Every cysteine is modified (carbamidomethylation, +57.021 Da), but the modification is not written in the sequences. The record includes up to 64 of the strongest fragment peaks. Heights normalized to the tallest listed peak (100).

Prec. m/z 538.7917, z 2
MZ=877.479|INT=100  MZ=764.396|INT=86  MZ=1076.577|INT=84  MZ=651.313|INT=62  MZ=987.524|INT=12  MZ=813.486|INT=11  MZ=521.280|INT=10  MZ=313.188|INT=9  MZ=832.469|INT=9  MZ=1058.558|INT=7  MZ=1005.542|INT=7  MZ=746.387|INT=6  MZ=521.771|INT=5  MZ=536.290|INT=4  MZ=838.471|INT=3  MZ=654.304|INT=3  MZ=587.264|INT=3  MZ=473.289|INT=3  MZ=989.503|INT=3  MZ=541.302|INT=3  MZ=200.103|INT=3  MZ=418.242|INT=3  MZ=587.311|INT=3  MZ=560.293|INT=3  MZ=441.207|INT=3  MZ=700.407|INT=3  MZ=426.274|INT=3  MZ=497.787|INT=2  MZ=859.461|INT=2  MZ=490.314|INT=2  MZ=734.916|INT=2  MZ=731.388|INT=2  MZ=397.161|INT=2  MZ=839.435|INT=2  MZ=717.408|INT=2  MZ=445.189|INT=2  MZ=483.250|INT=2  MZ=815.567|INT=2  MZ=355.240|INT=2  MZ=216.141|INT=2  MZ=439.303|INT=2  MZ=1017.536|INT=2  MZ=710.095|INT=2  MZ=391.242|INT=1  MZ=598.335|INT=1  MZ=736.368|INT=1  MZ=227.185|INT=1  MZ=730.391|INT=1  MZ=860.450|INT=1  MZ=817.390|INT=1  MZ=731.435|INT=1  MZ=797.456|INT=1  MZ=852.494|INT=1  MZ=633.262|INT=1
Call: AQLIDM[Oxidation]K[hydroxyisobutyryl]R
Assignment confidence: probable
Modifications: oxidation on M6 and hydroxyisobutyrylation on K7 | Monoisotopic mass: 1075.5696 Da | Precursor error: -0.7 ppm | Intensity explained: 80% | Cleavages seen: 5 of 7 | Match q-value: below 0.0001 | From protein: Fibrinogen alpha chain (Fga, E9PV24) | Taxon: Mus musculus
Matched peaks: 200.103 [b2] | 313.188 [b3] | 426.274 [b4] | 536.290 [y3] | 541.302 [b5] | 651.313 [y4] | 746.387 [y5-H2O] | 764.396 [y5] | 813.486 [y6-CH4SO] | 838.471 [b7-CH4SO] | 859.461 [y6-H2O] | 860.450 [y6-NH3] | 877.479 [y6] | 987.524 [y7-H2O] | 1005.542 [y7] | 1076.577 [p]

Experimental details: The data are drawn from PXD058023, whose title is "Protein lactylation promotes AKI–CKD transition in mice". Species of origin: Mus musculus. Conditions of this sample: material: kidney. The digestion used trypsin. The data come from timsTOF Pro. Note that fragments of known charge are reported as if singly charged.